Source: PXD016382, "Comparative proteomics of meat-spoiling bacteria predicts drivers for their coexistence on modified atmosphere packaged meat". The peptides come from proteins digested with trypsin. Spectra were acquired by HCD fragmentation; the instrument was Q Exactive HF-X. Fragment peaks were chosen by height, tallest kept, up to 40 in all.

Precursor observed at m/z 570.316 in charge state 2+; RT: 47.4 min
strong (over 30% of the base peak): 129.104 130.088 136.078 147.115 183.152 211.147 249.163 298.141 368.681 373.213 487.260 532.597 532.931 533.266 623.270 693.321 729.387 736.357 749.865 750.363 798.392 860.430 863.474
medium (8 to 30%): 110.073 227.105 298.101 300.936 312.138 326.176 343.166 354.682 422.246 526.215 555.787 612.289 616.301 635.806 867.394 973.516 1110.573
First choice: YINDLVFQK
Estimated probability: 0.90
Modified residues: none
Chemical formula: C54H82N12O15
Intensity explained: 25%
Cleavages seen: 3 of 8
Precursor neutral mass: 1138.617 Da
Order taken from the database: Y1-I2, N3-V6, F7-Q8
Identified fragments:
- a2, 249.163
- imm(Y), 136.078
- y1, 147.115
- y7, 863.474
- y1-NH3, 130.088
- y1-H2O, 129.104
- y3, 422.246